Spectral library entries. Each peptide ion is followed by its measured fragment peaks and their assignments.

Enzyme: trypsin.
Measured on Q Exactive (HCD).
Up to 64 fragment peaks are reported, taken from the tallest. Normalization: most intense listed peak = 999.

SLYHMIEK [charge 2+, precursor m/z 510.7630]
101.0718 46
102.0555 273 immonium E
110.0718 601 immonium H
115.0868 53
120.0811 269
129.1025 362 y1-H2O+
130.0866 305 y1-NH3+
133.0437 108
136.0760 552 immonium Y
141.1029 99
143.1184 213
147.1133 437 y1+
157.1340 184
159.0773 58
171.1136 101
173.1290 999 a2+
175.1197 312
183.1501 59
189.1607 57
199.1812 49
201.1237 269 b2+
209.1406 153
211.1451 109
215.1402 48
217.1341 412
233.1654 48
237.1361 99
240.1359 47
244.1667 47
245.1285 209
249.1602 59
250.0852 268
252.1098 55
258.1451 87 y2-H2O+
266.6487 46
276.1559 109 y2+
286.2130 267
301.1317 141 YH internal
301.1879 96
301.5152 107
304.1700 579
308.1290 150
329.1759 113 y5++
389.1813 45
389.2429 96 y3+
398.2429 148
402.2481 111
410.7069 162 y6++
426.2328 116
432.1702 183 YHM internal
493.2621 142
501.2499 96 b4+
520.2840 135 y4+
607.3316 612
632.2883 101 b5+
657.3392 254 y5+
674.2969 52
682.4028 97
745.3779 100 b6+
777.3540 90
783.4444 60
820.4039 384 y6+
837.3310 55
851.4588 213
Conf.: firm